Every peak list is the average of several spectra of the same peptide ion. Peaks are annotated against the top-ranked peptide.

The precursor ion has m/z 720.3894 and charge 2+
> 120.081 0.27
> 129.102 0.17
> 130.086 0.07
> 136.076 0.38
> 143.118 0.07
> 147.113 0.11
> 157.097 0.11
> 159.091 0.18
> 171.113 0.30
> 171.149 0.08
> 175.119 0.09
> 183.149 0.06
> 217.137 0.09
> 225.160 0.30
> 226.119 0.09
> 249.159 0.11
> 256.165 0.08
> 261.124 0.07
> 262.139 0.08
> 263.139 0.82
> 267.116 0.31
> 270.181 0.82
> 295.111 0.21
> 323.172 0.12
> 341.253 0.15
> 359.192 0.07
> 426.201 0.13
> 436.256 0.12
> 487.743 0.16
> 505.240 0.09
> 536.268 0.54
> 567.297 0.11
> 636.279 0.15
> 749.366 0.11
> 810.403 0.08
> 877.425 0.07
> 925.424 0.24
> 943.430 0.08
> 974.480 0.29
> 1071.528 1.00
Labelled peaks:
| m/z | ion |
|---|---|
| 147.113 | y1 +K |
| 262.139 | y2 +D |
| 505.240 | y4 +GW |
| 636.279 | y5 +M |
| 749.366 | y6 +I |
| 877.425 | y7 +Q |
| 974.480 | y8 +P |
| 487.743 | y8²⁺ |
| 1071.528 | y9 +P |
| 536.268 | y9²⁺ |
| 171.113 | b2 +IG |
| 270.181 | b3 +V |
| 129.102 | y1-H2O |
| 130.086 | y1-NH3 |
| 143.118 | a2 |
| 157.097 | GV internal |
| 226.119 | PQ internal |
| 256.165 | GVV internal |
| 323.172 | PPQ internal |
| 436.256 | PPQI internal |
| 567.297 | PPQIM internal |
| 159.091 | W immonium |
Proposed sequence: IGVVPPQIMGWDK, very high, 99%
Calculated monoisotopic mass: 1438.7643 Da; Matched intensity: 58%; Source protein: 2',3'-cyclic-nucleotide 2'-phosphodiesterase/3'-nucleotidase (cpdB, P08331); Residues: 177-189; Taxon: Escherichia coli; Order not fixed by the main ion series: I1-G2, G10-W11

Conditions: Source organism: Escherichia coli. The method of fragmentation was HCD.